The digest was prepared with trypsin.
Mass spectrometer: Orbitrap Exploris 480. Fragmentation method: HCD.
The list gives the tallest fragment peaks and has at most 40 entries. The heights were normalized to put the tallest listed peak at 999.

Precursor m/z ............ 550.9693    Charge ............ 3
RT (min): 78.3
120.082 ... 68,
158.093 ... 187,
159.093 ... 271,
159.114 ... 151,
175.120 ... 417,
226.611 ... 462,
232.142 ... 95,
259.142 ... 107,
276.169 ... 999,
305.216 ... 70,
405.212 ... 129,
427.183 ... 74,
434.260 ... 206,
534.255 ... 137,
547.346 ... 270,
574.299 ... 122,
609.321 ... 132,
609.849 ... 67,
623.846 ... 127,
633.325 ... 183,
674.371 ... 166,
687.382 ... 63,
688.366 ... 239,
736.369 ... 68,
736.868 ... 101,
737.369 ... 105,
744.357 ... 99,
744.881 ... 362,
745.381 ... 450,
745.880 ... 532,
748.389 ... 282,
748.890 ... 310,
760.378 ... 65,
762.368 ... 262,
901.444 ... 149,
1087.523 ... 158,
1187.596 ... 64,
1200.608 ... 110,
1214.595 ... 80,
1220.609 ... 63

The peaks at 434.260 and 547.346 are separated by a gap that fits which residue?
For a gap of 113.086, the match is leucine or isoleucine (L/I), with residue mass 113.084.

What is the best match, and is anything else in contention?
[TMTpro]-ELWREVEETR - confident

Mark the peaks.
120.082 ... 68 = none,
158.093 ... 187 = y1-NH3,
159.093 ... 271 = Imm-W,
159.114 ... 151 = none,
175.120 ... 417 = y1,
226.611 ... 462 = none,
232.142 ... 95 = none,
259.142 ... 107 = y2-NH3,
276.169 ... 999 = y2,
305.216 ... 70 = whole tag,
405.212 ... 129 = y3,
427.183 ... 74 = none,
434.260 ... 206 = b1,
534.255 ... 137 = y4,
547.346 ... 270 = b2,
574.299 ... 122 = none,
609.321 ... 132 = y9^2+,
609.849 ... 67 = none,
623.846 ... 127 = b7^2+,
633.325 ... 183 = y5,
674.371 ... 166 = none,
687.382 ... 63 = none,
688.366 ... 239 = b8^2+,
736.369 ... 68 = none,
736.868 ... 101 = none,
737.369 ... 105 = none,
744.357 ... 99 = y6-H2O,
744.881 ... 362 = none,
745.381 ... 450 = none,
745.880 ... 532 = none,
748.389 ... 282 = none,
748.890 ... 310 = none,
760.378 ... 65 = none,
762.368 ... 262 = y6,
901.444 ... 149 = y7-NH3,
1087.523 ... 158 = y8-NH3,
1187.596 ... 64 = none,
1200.608 ... 110 = y9-NH3,
1214.595 ... 80 = none,
1220.609 ... 63 = none